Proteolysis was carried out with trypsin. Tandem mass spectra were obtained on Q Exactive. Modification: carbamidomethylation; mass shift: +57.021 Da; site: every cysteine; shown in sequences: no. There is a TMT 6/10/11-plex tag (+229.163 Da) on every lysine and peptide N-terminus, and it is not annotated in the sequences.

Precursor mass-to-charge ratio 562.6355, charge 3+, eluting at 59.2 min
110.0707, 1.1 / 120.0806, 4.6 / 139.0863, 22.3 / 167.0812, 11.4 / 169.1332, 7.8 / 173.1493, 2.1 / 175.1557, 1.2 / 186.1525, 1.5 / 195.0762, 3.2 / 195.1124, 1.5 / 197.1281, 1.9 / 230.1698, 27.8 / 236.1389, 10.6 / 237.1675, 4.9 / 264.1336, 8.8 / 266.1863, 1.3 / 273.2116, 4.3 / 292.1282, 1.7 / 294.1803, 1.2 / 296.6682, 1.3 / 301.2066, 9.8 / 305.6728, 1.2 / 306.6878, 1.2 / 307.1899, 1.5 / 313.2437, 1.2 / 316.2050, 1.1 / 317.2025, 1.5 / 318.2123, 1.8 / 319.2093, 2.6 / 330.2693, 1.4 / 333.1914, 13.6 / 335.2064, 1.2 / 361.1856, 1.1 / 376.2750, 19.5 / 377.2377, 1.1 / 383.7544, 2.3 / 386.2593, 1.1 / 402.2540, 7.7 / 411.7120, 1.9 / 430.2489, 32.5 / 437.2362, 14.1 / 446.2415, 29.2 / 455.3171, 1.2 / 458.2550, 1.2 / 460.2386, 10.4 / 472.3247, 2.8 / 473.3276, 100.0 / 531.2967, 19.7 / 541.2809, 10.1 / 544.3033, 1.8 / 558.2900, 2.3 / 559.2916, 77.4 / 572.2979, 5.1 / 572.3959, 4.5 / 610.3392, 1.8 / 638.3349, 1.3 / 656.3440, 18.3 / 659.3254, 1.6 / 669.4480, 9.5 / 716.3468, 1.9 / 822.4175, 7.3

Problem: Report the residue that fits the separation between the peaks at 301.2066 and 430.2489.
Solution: Subtraction gives 129.0423, which matches the residue mass of glutamate (E) (129.0426).

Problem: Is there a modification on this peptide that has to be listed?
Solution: Yes; phosphorylation on S6.

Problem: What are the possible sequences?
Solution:
  AEEPPS(ph)PPVPK | 99%

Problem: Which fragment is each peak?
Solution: 169.1332: int(PV-CO); 195.1124: int(PP); 197.1281: int(PV); 230.1698: whole tag; 237.1675: y2++; 273.2116: a1; 294.1803: int(PPV); 301.2066: b1; 376.2750: y1; 383.7544: y5++; 402.2540: a2; 430.2489: b2; 455.3171: y2-H2O; 473.3276: y2; 531.2967: a3; 541.2809: b3-H2O; 559.2916: b3; 572.3959: y3; 638.3349: b4-H2O; 656.3440: b4; 669.4480: y4; 822.4175: b6-H3PO4